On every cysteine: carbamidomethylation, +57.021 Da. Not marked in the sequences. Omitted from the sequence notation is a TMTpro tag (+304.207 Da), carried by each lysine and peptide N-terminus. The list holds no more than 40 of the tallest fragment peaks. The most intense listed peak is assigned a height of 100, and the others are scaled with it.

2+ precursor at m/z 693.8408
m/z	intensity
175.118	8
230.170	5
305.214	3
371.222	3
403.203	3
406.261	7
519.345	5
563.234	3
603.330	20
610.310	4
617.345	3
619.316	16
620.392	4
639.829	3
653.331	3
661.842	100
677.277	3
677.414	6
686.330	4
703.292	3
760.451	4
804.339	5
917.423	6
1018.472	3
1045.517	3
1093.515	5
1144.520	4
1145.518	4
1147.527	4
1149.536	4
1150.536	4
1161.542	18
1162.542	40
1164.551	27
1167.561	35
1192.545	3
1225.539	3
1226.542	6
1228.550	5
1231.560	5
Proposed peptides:
* TITGM(+15.99)CNNR	fairly high, 90%
PTMs: oxidation on M5 | Matched intensity: 40% | Backbone bonds with an ion: 7 of 8 | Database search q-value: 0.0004 | Protein match: Myeloperoxidase (MPO, P05164) | Location: 175-183 | Taxon: Homo sapiens | Observed mass: 1385.667 Da
Fragment assignments:
175.118  y1+
305.214  cleaved tag
403.203  y3+
406.261  b1+
519.345  b2+
563.234  y4+
620.392  b3+
661.842  precursor-CH4SO++
677.414  b4+
703.292  y6-CH4SO+
760.451  b5-CH4SO+
804.339  y7-CH4SO+
917.423  y8-CH4SO+

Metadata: The analysed material came from Homo sapiens. Protease used: trypsin. Fragmentation was carried out by HCD, with Orbitrap Exploris 480 as the instrument.